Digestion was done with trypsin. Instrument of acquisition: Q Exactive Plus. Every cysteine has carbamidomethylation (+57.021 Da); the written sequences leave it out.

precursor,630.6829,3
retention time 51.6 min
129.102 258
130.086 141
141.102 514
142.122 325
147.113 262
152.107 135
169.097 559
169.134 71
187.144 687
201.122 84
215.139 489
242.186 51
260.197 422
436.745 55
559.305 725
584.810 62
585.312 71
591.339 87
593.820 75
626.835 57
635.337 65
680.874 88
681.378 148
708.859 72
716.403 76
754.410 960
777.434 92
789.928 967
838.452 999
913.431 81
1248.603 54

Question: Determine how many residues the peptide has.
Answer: Its length is 18 residues.

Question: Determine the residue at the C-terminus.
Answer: Lysine (K)

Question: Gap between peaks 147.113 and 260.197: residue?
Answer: The spacing comes out at 113.084. That corresponds to leucine or isoleucine (L/I), residue mass 113.084.

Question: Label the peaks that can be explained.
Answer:
m/z 147.113: y1
m/z 260.197: y2
m/z 591.339: y5
m/z 777.434: y7
m/z 559.305: y11(2+)
m/z 680.874: y13(2+)
m/z 754.410: y14(2+)
m/z 789.928: y15(2+)
m/z 838.452: y16(2+)
m/z 215.139: b2
m/z 129.102: y1-H2O
m/z 130.086: y1-NH3
m/z 242.186: y2-H2O
m/z 187.144: a2
m/z 141.102: int. PA-CO
m/z 169.097: int. PA
m/z 201.122: int. VT

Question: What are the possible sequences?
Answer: LTPAFSRPSGVSVTTELK, confident

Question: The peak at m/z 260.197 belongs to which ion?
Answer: The peak at m/z 260.197 is assigned to y2, which represents the last 2 residues (LK), charge 1+.